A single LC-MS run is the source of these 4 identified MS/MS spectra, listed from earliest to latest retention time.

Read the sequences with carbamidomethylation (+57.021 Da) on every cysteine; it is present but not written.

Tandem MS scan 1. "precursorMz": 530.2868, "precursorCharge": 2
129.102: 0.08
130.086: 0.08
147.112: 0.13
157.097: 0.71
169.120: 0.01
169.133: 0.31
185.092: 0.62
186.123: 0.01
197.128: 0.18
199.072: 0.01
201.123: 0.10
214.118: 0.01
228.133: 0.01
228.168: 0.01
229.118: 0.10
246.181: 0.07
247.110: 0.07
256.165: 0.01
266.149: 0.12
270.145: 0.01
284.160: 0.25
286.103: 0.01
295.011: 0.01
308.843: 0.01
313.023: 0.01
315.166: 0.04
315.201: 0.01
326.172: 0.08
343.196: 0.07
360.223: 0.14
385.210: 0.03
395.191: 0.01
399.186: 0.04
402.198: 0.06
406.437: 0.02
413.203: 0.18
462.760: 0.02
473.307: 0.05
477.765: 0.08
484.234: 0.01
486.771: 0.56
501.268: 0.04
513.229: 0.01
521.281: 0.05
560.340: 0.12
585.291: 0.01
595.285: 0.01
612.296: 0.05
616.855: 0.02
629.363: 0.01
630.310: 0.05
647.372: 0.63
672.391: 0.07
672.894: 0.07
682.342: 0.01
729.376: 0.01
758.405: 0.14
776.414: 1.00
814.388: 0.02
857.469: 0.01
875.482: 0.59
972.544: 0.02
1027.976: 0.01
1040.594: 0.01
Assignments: y7 = 776.414, a2 = 157.097, y6 = 647.372, b2 = 185.092, y8 = 875.482, y9^2+ = 486.771, int(PV-28) = 169.133, b3 = 284.160, int(PV) = 197.128, b4 = 413.203, y3 = 360.223, y7-18 = 758.405, y1 = 147.112, y5 = 560.340, b3-18 = 266.149, int(SL) = 201.123, int(VE) = 229.118, y9-18^2+ = 477.765, y1-18 = 129.102, int(PVE) = 326.172, y1-17 = 130.086, y3-17 = 343.196, y2 = 246.181, int(SSLN) = 402.198, precursor-18^2+ = 521.281, y4 = 473.307, int(SLN) = 315.166, a4 = 385.210, b8 = 814.388, a3 = 256.165, y8-18 = 857.469, int(LN) = 228.133, y6-18 = 629.363, y2-18 = 228.168, int(NV-28) = 186.123, b7-18 = 682.342, b4-18 = 395.191, int(NV) = 214.118
Best hit: SPVESSLNVK
P(correct): 99%
Modifications: none | Error: -1.6 ppm | Intensity explained: 91% | Protein: F-box only protein 34 (FBXO34, Q9NWN3)

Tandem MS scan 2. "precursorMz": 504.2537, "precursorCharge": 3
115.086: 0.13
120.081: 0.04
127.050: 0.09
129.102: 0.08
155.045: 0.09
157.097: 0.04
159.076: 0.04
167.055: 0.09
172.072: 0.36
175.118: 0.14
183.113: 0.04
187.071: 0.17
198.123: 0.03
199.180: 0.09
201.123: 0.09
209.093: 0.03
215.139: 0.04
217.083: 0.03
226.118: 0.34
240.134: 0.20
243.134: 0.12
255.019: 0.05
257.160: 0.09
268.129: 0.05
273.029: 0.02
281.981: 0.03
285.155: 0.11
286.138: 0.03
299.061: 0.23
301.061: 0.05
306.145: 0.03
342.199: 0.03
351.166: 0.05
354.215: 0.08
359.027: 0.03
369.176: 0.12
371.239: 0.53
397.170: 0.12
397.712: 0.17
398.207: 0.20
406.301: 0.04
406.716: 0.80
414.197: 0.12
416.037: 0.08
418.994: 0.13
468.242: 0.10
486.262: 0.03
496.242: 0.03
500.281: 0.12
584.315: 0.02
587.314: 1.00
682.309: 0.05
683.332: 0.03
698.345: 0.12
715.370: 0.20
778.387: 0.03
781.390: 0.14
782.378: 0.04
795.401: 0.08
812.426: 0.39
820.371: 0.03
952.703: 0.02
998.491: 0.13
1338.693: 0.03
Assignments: y5 = 587.314, y7^2+ = 406.716, y3 = 371.239, y7 = 812.426, b2 = 172.072, int(PQ) = 226.118, y6 = 715.370, y7-17^2+ = 398.207, y7-18^2+ = 397.712, int(GE) = 187.071, y1 = 175.118, y9 = 998.491, b4-17 = 397.170, y4 = 500.281, y6-17 = 698.345, b4 = 414.197, int(LE) = 243.134, b3 = 285.155, a3 = 257.160, b2-17 = 155.045, y7-17 = 795.401, y3-17 = 354.215, int(VG-28) = 129.102, b3-17 = 268.129, b7-17 = 682.309, int(LE-28) = 215.139, int(GE-28) = 159.076, int(VG) = 157.097, int(PQ-28) = 198.123, b5-17 = 496.242, int(EVG) = 286.138, int(SE) = 217.083, int(LEV) = 342.199
Best hit: GNLEVGEPQSEPVR
P(correct): 99%
Modifications: none | Error: -2.0 ppm | Intensity explained: 74% | Protein: F-box only protein 34 (FBXO34, Q9NWN3)

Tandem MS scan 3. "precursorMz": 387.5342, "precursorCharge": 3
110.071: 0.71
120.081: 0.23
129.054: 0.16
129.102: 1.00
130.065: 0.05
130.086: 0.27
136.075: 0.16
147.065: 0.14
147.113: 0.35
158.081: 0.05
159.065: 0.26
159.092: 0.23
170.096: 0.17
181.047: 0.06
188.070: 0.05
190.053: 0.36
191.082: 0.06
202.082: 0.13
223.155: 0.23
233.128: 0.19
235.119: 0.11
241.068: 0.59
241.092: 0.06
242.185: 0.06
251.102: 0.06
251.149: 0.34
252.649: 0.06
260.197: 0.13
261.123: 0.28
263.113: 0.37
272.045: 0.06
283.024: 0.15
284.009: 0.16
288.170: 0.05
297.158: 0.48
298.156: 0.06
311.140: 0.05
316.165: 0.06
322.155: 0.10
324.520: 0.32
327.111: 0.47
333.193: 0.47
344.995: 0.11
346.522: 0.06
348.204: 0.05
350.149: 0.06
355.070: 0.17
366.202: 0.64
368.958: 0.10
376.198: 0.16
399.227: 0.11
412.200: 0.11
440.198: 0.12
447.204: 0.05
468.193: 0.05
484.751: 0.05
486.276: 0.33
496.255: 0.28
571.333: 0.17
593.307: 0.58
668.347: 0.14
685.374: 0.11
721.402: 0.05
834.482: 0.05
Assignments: y1-18 = 129.102, imm(H) = 110.071, precursor-64^3+ = 366.202, y4 = 593.307, y4^2+ = 297.158, y2 = 333.193, b2 = 327.111, b2-64 = 263.113, b1 = 190.053, y1 = 147.113, y7^2+ = 486.276, y7^3+ = 324.520, y3 = 496.255, y1-17 = 130.086, imm(W) = 159.092, imm(Y) = 136.075, b3-64 = 376.198, b3 = 440.198, a3 = 412.200, y2-17 = 316.165, y6 = 834.482, y5 = 721.402, int(PYW) = 447.204
Best hit: (ac)-M(ox)HLKPYWK
P(correct): 99%
Modifications: acetylation on the N-terminus and oxidation on M1 | Error: -3.5 ppm | Intensity explained: 59% | Protein: F-box only protein 34 (FBXO34, Q9NWN3)

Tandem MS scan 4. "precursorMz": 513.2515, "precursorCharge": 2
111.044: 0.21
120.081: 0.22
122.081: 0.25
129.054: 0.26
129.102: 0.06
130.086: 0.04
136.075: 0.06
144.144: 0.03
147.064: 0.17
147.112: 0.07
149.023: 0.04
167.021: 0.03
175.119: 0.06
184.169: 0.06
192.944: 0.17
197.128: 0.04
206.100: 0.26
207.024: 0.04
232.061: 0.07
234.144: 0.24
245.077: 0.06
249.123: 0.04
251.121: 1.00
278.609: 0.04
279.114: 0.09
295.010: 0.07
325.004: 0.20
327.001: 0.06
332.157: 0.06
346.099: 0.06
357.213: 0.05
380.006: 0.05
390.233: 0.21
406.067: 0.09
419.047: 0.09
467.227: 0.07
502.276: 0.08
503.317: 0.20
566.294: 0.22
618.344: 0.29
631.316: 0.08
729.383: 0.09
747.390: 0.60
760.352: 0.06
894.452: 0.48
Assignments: a2 = 251.121, y7 = 747.390, y8 = 894.452, y6 = 618.344, y2 = 234.144, imm(F) = 120.081, y4 = 390.233, y5 = 503.317, y7-18 = 729.383, b2 = 279.114, y1 = 147.112, int(Q(deam)D) = 245.077, y1-18 = 129.102, int(IGVS) = 357.213, y1-17 = 130.086
Best hit: MFQ(deam)DIGVSK
P(correct): 99%
Modifications: deamidation on Q3 | Error: -1.4 ppm | Intensity explained: 55% | Protein: Cullin-1 (CUL1, Q13616)

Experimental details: Derived from Homo sapiens. Proteins were cut into peptides with trypsin. The fragmentation method was HCD.